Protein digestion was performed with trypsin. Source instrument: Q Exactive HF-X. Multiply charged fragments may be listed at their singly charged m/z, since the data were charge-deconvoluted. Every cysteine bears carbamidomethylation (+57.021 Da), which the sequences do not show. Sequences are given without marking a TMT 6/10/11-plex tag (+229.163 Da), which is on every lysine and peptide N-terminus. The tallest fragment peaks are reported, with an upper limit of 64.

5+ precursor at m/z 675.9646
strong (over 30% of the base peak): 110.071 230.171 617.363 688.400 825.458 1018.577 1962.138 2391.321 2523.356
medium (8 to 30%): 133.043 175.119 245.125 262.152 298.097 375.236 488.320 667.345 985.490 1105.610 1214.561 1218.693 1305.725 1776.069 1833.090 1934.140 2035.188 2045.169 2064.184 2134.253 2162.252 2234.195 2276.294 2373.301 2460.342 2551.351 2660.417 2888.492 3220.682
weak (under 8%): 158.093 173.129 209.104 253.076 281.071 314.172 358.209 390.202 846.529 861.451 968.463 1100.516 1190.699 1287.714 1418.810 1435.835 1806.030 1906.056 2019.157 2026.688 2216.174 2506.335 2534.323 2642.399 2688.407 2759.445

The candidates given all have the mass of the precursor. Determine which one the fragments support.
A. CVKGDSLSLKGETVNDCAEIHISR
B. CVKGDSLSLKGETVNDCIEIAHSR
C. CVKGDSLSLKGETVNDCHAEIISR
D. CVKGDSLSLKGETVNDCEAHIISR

Choice C (CVKGDSLSLKGETVNDCHAEIISR). b and y ions matched: 22 for A, 21 for B, 27 for C and 24 for D.

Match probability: 99%
Peaks accounted for:
mz,ion
110.071,imm H
133.043,imm C(cam)
158.093,y1-NH3
175.119,y1
209.104,int. HA
230.171,tag ion
245.125,y2-NH3
262.152,y2
298.097,int. CH
314.172,int. AEI
358.209,y3-NH3
375.236,y3
390.202,b1
488.320,y4
617.363,y5
688.400,y6
825.458,y7
846.529,b3
968.463,y8-NH3
985.490,y8
1018.577,b5
1100.516,y9
1105.610,b6
1190.699,a7
1214.561,y10
1218.693,b7
1287.714,b8-H2O
1305.725,b8
1418.810,b9
1776.069,b10
1833.090,b11
1934.140,a12
1962.138,b12
2045.169,b13-H2O
2134.253,a14
2162.252,b14
2276.294,b15
2373.301,b16-H2O
2391.321,b16
2523.356,a17
2534.323,b17-NH3
2551.351,b17
2660.417,a18
2688.407,b18
2759.445,b19
2888.492,b20